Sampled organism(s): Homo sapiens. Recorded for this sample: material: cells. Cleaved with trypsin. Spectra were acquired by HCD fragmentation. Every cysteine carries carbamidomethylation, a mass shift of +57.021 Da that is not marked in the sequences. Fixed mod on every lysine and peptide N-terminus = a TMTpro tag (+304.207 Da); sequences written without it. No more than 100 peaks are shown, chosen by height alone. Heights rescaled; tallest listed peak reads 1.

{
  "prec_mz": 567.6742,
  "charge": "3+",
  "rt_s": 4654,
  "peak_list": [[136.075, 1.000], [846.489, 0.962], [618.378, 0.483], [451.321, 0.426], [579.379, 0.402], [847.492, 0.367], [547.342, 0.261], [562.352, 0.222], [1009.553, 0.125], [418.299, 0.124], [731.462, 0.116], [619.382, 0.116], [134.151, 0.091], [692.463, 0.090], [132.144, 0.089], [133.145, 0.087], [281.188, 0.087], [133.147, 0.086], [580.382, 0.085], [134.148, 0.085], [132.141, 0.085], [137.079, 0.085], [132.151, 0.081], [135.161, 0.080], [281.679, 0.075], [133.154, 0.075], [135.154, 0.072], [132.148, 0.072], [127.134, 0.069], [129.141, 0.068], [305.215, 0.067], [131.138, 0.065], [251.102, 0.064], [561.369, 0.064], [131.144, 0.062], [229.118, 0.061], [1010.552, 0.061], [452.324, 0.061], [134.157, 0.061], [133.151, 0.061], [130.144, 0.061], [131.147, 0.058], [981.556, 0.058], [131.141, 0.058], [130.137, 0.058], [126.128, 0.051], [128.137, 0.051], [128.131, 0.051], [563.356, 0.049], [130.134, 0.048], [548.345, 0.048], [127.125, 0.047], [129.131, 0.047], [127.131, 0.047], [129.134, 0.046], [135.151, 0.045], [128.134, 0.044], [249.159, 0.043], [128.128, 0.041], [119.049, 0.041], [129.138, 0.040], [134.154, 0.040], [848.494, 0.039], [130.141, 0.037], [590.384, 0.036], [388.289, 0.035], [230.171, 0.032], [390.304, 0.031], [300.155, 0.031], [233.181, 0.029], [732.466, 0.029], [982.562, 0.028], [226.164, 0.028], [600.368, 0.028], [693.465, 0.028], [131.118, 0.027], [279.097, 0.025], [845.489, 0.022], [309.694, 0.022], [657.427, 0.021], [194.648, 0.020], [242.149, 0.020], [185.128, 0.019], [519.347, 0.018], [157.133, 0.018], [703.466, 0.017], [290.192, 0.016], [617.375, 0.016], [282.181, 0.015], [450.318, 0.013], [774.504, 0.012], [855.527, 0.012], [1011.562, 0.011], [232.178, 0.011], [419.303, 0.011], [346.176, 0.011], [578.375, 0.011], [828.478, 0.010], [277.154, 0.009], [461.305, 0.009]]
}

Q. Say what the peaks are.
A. 126.128: tag reporter; 127.125: tag reporter; 127.131: tag reporter; 127.134: tag reporter; 128.128: tag reporter; 128.131: tag reporter; 128.134: tag reporter; 128.137: tag reporter; 129.131: tag reporter; 129.134: tag reporter; 129.138: tag reporter; 129.141: tag reporter; 130.134: tag reporter; 130.137: tag reporter; 130.141: tag reporter; 130.144: tag reporter; 131.138: tag reporter; 131.141: tag reporter; 131.144: tag reporter; 131.147: tag reporter; 132.141: tag reporter; 132.144: tag reporter; 132.148: tag reporter; 132.151: tag reporter; 133.145: tag reporter; 133.147: tag reporter; 133.151: tag reporter; 133.154: tag reporter; 134.148: tag reporter; 134.151: tag reporter; 134.154: tag reporter; 134.157: tag reporter; 135.151: tag reporter; 135.154: tag reporter; 135.161: tag reporter; 136.075: immonium Y; 137.079: immonium Y M+1; 157.133: int. AL-CO; 185.128: int. AL; 226.164: y1^2; 229.118: int. LD; 242.149: int. LQ; 249.159: int. YL-CO; 251.102: int. DY-CO; 277.154: int. YL; 279.097: int. DY; 281.679: y2-NH3^2; 282.181: y2-NH3^2 M+1; 290.192: y2^2; 300.155: int. ALD; 305.215: intact tag; 390.304: a1; 418.299: b1; 419.303: b1 M+1; 451.321: y1; 452.324: y1 M+1; 519.347: a2; 547.342: b2; 548.345: b2 M+1; 561.369: y2-H2O; 562.352: y2-NH3; 563.356: y2-NH3 M+1; 579.379: y2; 580.382: y2 M+1; 590.384: a3; 600.368: b3-H2O; 618.378: b3; 619.382: b3 M+1; 692.463: y3; 693.465: y3 M+1; 703.466: a4; 731.462: b4; 732.466: b4 M+1; 828.478: b5-H2O; 846.489: b5; 847.492: b5 M+1; 848.494: b5 M+2; 855.527: y4; 981.556: a6; 982.562: a6 M+1; 1009.553: b6; 1010.552: b6 M+1; 1011.562: b6 M+2

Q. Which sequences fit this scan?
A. LEALDYLQK, 0.99

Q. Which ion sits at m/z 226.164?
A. It is y1^2 at m/z 226.164: the last residue (K), charge 2+.

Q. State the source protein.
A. PHD finger protein 20-like protein 1 (PHF20L1, A8MW92), residues 19 to 27.

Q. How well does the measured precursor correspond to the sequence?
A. m/z (calc) = 567.6741; error = +0.1 ppm.